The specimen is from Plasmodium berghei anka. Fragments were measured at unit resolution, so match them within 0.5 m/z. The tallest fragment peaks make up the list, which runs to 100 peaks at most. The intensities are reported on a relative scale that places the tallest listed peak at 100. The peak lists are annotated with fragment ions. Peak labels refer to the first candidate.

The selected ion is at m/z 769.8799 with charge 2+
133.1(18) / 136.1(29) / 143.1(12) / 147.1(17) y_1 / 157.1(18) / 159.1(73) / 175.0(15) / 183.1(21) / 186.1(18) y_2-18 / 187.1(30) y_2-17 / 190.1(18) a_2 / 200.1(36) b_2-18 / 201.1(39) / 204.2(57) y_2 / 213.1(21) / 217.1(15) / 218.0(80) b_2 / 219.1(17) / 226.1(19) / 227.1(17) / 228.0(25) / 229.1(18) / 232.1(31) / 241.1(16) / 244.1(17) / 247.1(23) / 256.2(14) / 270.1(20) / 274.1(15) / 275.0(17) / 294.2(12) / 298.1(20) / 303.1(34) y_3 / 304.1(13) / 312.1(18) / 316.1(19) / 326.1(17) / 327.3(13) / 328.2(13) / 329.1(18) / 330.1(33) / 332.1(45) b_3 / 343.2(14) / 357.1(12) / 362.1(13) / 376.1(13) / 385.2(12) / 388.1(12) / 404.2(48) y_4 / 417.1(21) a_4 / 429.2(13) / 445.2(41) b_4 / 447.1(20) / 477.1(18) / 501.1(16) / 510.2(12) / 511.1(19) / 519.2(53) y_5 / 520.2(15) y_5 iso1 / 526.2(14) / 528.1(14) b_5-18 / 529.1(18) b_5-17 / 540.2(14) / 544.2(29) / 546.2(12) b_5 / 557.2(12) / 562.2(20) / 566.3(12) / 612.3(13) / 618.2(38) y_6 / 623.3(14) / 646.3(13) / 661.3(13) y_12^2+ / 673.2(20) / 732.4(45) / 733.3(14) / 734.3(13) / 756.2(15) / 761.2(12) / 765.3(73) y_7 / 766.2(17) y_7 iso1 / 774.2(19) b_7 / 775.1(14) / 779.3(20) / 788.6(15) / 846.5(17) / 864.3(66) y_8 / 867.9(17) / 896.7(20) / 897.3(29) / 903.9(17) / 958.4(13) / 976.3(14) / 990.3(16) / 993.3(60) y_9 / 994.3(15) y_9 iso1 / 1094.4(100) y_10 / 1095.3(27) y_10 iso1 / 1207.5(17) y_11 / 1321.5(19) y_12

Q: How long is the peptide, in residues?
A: The peptide is 14 residues long.

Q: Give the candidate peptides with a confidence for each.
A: GC(cam)NLTEVFVDTVGK
Estimated probability: 99%

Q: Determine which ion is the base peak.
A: m/z 1094.4 is due to y_10, that is, the last 10 residues (TEVFVDTVGK), charge 1+.

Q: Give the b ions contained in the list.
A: b2, b3, b4, b5 and b7.

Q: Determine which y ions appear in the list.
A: y1, y2, y3, y4, y5, y6, y7, y8, y9, y10, y11 and y12.

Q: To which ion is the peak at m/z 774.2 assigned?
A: For m/z 774.2, the assignment is b_7: the first 7 residues (GCNLTEV), charge 1+.